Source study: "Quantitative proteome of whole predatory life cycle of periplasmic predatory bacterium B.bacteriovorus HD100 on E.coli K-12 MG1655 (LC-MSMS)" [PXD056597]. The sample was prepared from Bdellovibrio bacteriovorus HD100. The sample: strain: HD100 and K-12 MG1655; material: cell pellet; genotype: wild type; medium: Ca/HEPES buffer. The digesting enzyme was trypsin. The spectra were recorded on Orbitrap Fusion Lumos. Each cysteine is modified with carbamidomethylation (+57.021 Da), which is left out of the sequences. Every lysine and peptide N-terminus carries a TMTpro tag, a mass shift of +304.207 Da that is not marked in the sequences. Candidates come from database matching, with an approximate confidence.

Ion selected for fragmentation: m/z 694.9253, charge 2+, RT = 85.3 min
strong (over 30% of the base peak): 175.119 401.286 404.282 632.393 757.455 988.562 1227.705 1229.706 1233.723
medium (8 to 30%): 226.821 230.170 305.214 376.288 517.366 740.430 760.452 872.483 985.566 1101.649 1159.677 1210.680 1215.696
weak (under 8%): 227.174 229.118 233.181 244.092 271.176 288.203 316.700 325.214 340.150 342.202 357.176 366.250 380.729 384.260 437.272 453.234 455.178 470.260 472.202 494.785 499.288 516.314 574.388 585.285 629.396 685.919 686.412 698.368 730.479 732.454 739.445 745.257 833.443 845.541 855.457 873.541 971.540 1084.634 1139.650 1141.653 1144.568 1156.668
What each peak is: {"y1": 175.119, "internal-LL": 227.174, "internal-LD": 229.118, "internal-DQ": 244.092, "y2-NH3": 271.176, "y2": 288.203, "intact tag": 305.214, "internal-LDL": 342.202, "internal-LDQ": 357.176, "a1": 376.288, "y3-NH3": 384.260, "y3": 401.286, "b1": 404.282, "internal-LDQL": 470.260, "internal-DQLD": 472.202, "y4-NH3": 499.288, "y4": 516.314, "b2": 517.366, "y5": 629.396, "b3": 632.393, "precursor-H2O(2+)": 685.919, "precursor-NH3(2+)": 686.412, "a4": 732.454, "y6-H2O": 739.445, "y6-NH3": 740.430, "y6": 757.455, "b4": 760.452, "a5": 845.541, "y7-NH3": 855.457, "y7": 872.483, "b5": 873.541, "b6-NH3": 971.540, "y8": 985.566, "b6": 988.562, "b7": 1101.649}
Possible sequences:
#1 VLDQLDLLR	99%
Modifications: only the fixed ones; Monoisotopic mass: 1387.8360 Da; Matched intensity: 62%; Protein: Cell shape-determining protein MreB (mreB, Q6MR84); Location: 350-358; Protein's organism: Bdellovibrio bacteriovorus; Residues the ladder does not order: none